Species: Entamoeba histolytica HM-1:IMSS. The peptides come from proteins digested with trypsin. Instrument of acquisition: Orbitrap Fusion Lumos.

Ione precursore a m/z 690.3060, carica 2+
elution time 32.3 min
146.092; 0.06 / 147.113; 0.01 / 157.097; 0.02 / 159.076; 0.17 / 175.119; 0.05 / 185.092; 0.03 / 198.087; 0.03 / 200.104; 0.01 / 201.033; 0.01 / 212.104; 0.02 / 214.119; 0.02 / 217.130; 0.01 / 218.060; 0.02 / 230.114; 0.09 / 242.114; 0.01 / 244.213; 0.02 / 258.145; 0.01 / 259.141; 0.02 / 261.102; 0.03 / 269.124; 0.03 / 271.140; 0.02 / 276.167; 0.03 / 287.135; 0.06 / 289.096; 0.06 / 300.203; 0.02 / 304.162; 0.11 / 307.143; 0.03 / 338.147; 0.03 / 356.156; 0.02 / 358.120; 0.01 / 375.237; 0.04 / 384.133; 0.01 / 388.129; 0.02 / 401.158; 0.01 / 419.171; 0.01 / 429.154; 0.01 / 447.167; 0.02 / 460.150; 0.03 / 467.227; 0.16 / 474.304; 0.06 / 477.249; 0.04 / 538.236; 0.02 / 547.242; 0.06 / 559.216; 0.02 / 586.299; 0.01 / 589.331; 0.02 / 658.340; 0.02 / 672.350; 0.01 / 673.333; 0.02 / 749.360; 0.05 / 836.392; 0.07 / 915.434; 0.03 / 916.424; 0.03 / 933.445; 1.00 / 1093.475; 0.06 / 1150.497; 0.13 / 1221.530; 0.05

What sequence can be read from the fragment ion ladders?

Charge 2+ and m/z 690.3060 put the neutral mass of the precursor at 1378.597 Da.

Reading from the C-terminal end, the y series starts at water plus a proton (19.018):
y1 175.119: +156.101 = R
y2 276.167: +101.048 = T
y3 375.237: +99.070 = V
y4 474.304: +99.067 = V
y5 589.331: +115.027 = D
y6 749.360: +160.029 = C(+57.02)
y7 836.392: +87.032 = S
y8 933.445: +97.053 = P
y9 1093.475: +160.030 = C(+57.02)
y10 1150.497: +57.022 = G
y11 1221.530: +71.033 = A
Delta (MH+ - last y): 158.07 = a gap, perhaps A + S, or G + T

b series, read from the N-terminus, beginning at a proton (1.007):
b2 159.076: +158.069 = a gap, perhaps A + S, or G + T
b3 230.114: +71.038 = A
b4 287.135: +57.021 = G
b5 447.167: +160.032 = C(+57.02)

Result: {158.069}AGC(+57.02)PSC(+57.02)DVVTR, incomplete where a mass is shown.

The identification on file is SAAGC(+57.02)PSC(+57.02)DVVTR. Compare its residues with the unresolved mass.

Gap 158.069 -> SA (158.069)
Total: 1378.597 Da calculated, 1378.597 Da from the precursor.

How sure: very strong
Matched peaks:
y8 933.445
b2 159.076
y8(2+) 467.227
y10 1150.497
b3 230.114
y7 836.392
y9 1093.475
y4 474.304
y9(2+) 547.242
AGC(+57.02) internal 289.096
b4 287.135
y6 749.360
y1 175.119
y11 1221.530
y3 375.237
y2 276.167
b4-H2O 269.124
PS internal 185.092
y8-H2O 915.434
PSC(+57.02)D internal 460.150
y8-NH3 916.424
y5 589.331
b5 447.167
GC(+57.02) internal 218.060
y2-NH3 259.141
b3-H2O 212.104
y9-H2O(2+) 538.236
PS-CO internal 157.097
PSC(+57.02)DV internal 559.216
a5 419.171
AAG internal 200.104
b5-H2O 429.154